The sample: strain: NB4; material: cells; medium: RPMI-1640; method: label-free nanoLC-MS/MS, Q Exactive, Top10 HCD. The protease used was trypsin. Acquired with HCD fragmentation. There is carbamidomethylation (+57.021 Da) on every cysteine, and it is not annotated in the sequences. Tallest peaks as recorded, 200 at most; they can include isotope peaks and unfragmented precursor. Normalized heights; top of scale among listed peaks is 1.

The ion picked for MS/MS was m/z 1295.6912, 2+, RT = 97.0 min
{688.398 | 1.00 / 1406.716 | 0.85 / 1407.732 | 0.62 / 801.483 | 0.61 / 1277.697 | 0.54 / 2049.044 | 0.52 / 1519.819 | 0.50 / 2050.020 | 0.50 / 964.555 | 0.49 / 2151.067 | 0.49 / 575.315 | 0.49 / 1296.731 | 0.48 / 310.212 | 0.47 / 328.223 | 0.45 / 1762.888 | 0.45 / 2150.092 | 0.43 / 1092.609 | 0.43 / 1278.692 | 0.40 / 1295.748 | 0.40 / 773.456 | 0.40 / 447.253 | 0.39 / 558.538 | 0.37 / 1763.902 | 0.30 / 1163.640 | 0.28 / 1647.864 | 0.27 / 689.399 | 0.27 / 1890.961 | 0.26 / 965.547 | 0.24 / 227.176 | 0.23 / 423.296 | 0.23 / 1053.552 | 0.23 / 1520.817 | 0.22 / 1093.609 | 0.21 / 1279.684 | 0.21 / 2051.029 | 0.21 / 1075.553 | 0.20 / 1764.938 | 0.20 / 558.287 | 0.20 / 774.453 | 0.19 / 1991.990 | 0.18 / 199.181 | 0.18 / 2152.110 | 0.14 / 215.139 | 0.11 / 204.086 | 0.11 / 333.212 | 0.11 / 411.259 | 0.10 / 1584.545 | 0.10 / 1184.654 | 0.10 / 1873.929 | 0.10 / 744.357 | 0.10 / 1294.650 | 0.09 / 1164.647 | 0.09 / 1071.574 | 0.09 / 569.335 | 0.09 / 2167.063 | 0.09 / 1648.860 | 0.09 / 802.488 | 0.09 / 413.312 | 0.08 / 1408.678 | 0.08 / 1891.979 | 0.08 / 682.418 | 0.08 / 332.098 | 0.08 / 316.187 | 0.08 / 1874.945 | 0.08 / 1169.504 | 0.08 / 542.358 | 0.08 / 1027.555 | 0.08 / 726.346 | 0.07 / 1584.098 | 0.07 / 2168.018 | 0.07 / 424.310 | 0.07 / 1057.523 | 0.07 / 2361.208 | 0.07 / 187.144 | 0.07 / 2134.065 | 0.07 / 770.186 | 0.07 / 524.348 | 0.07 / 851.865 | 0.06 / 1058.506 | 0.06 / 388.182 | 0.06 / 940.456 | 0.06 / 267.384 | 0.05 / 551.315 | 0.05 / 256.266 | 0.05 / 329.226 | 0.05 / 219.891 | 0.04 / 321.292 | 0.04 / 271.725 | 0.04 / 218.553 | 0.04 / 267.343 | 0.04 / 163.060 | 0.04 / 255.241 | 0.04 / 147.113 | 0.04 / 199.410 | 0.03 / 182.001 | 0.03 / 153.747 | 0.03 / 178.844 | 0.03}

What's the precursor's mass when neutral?
That works out to 2589.368 Da: (m/z − 1.00728) × 2.

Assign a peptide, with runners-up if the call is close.
* IITITGTQDQIQ(deam)NAQYLLQNSVK (0.98)

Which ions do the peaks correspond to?
688.40 y6, 1406.72 y12, 1407.73 y12 isotope, 801.48 y7, 1277.70 y11, 2049.04 y18, 1519.82 y13, 964.56 y8, 575.32 y5, 310.21 b3-H2O, 328.22 b3, 1762.89 y15, 2150.09 y19, 1092.61 y9, 1278.69 y11 isotope, 447.25 y4, 1763.90 y15 isotope, 1163.64 y10, 1647.86 y14, 689.40 y6 isotope, 1890.96 y16, 227.18 b2, 423.30 b4-H2O, 1053.55 b10-H2O, 1520.82 y13 isotope, 1093.61 y9 isotope, 1279.68 y11 2nd isotope, 1075.55 y19(2+), 558.29 y5-NH3, 1991.99 y17, 199.18 a2, 215.14 int. IT, 333.21 y3, 1184.65 b11, 1873.93 y16-NH3, 1164.65 y10 isotope, 1071.57 b10, 1648.86 y14 isotope, 802.49 y7 isotope, 1891.98 y16 isotope, 682.42 b7-H2O, 316.19 y3-NH3, 1874.95 y16-NH3 isotope, 542.36 b5, 187.14 int. IT-CO, 524.35 b5-H2O, 388.18 int. TGTQ, 329.23 b3 isotope, 147.11 y1

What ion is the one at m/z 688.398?
mz=688.398; ion=y6; description=the last 6 residues (LQNSVK), charge 1+

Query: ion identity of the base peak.
m/z 688.398 is assigned as y6, that is, the last 6 residues (LQNSVK), charge 1+.